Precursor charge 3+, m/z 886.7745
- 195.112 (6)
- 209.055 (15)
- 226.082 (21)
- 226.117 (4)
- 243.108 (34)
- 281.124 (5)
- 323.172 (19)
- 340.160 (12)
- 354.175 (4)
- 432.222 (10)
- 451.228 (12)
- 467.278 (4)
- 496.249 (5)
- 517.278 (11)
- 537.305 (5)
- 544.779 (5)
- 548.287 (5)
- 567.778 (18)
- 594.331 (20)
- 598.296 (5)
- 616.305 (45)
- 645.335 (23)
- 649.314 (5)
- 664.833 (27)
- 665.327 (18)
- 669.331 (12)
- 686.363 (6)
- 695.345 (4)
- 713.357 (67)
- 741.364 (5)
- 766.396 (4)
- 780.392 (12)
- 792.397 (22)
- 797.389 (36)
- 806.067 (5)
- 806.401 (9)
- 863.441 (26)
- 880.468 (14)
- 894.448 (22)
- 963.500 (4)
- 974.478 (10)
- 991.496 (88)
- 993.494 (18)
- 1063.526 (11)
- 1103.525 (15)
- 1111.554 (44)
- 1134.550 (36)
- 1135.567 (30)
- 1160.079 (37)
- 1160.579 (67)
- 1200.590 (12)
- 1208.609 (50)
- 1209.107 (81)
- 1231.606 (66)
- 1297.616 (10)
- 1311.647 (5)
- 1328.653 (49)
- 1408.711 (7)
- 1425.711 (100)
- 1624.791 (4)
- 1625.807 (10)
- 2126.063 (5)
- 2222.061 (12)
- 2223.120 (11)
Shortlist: {"NQPPPPQQFAQPPPPQEADRFSGK": "90%"}
PTMs: none
Calculated mass: 2657.2986 Da
Precursor error: +1.1 ppm
Matched intensity: 68%
Cleavages seen: 10 of 23
Source protein: LIM and SH3 domain protein Lasp,LIM zinc-binding domain-containing Nebulette,LIM and SH3 domain protein 1 (MEDL_34503, A0A8S3SQT2)
Measured neutral mass: 2657.302 Da
Order not shown by the fragments: N1-Q2, P5-F9, A10-Q11, P15-E17, A18-D19, R20-K24
Fragment annotation:
- 195.112 (6) = int. PP
- 209.055 (15) = unassigned
- 226.082 (21) = b2-NH3
- 226.117 (4) = int. QP
- 243.108 (34) = b2
- 281.124 (5) = unassigned
- 323.172 (19) = int. QPP
- 340.160 (12) = b3
- 354.175 (4) = int. PQQ
- 432.222 (10) = unassigned
- 451.228 (12) = int. PPQQ
- 467.278 (4) = unassigned
- 496.249 (5) = unassigned
- 517.278 (11) = int. PPPPQ
- 537.305 (5) = unassigned
- 544.779 (5) = unassigned
- 548.287 (5) = unassigned
- 567.778 (18) = y10^2
- 594.331 (20) = y5
- 598.296 (5) = int. PPQQF
- 616.305 (45) = y11^2
- 645.335 (23) = int. PPPPQQ
- 649.314 (5) = unassigned
- 664.833 (27) = y12^2
- 665.327 (18) = unassigned
- 669.331 (12) = int. PPQQFA
- 686.363 (6) = unassigned
- 695.345 (4) = int. PPPQQF
- 713.357 (67) = y13^2
- 741.364 (5) = b7-H2O
- 766.396 (4) = unassigned
- 780.392 (12) = y7
- 792.397 (22) = unassigned
- 797.389 (36) = unassigned
- 806.067 (5) = y22^3
- 806.401 (9) = y22^3+i
- 863.441 (26) = unassigned
- 880.468 (14) = unassigned
- 894.448 (22) = unassigned
- 963.500 (4) = unassigned
- 974.478 (10) = unassigned
- 991.496 (88) = unassigned
- 993.494 (18) = unassigned
- 1063.526 (11) = unassigned
- 1103.525 (15) = unassigned
- 1111.554 (44) = y20^2
- 1134.550 (36) = y10
- 1135.567 (30) = unassigned
- 1160.079 (37) = y21^2
- 1160.579 (67) = y21^2+i
- 1200.590 (12) = unassigned
- 1208.609 (50) = y22^2
- 1209.107 (81) = y22^2+i
- 1231.606 (66) = y11
- 1297.616 (10) = unassigned
- 1311.647 (5) = y12-NH3
- 1328.653 (49) = y12
- 1408.711 (7) = unassigned
- 1425.711 (100) = y13
- 1624.791 (4) = y15
- 1625.807 (10) = unassigned
- 2126.063 (5) = unassigned
- 2222.061 (12) = y20
- 2223.120 (11) = unassigned

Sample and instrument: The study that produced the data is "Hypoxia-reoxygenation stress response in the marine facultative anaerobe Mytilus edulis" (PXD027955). Species: Mytilus edulis. Experimental condition: material: digestive gland mitochondria; extract: phosphoprotein enrichment; treatment: normoxic control. Protein digestion was performed with trypsin. Note that the instrument was Q Exactive.